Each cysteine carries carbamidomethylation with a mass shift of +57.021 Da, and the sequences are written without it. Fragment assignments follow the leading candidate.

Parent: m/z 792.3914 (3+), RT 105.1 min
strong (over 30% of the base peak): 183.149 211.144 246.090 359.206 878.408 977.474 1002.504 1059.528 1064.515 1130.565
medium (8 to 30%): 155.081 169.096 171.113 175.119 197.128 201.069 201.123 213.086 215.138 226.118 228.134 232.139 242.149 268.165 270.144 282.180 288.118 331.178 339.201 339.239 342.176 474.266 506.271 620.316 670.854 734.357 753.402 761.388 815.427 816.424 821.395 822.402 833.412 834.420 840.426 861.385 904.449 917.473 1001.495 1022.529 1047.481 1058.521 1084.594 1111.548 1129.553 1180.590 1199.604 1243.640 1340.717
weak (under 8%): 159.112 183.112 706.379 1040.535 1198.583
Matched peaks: 175.119 y1, 246.090 b3, 339.239 internal-PLK, 342.176 y3-NH3, 359.206 y3, 506.271 y4, 620.316 y5, 734.357 y6, 821.395 y7, 822.402 y7 isotope, 861.385 y8-NH3, 878.408 y8, 977.474 y9, 1022.529 b10-H2O, 1040.535 b10, 1047.481 y10-NH3, 1064.515 y10, 1111.548 b11, 1180.590 b12-H2O, 1198.583 b12
Peptide: GGMLPLKPDMASLSVGSNNFPSR (90%)
Chemical formula: C102H167N29O32S2
Monoisotopic mass: 2374.1773 Da
Backbone bonds with an ion: 13 of 22
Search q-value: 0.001
Source protein: 3-keto-5-aminohexanoate cleavage protein (SPOA0042, Q5LLI5)
Measured neutral mass: 2374.152 Da
Stretches of unproven order: G1-M3, L4-M10, P21-S22

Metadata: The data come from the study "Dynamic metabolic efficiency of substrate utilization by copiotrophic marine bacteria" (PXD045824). The study's record names Alteromonas macleodii and Ruegeria pomeroyi DSS-3. Recorded for this sample: strain: DSS-3; material: cells; medium: acetate. Proteins were cut into peptides with trypsin. Mass spectrometer: Orbitrap Fusion.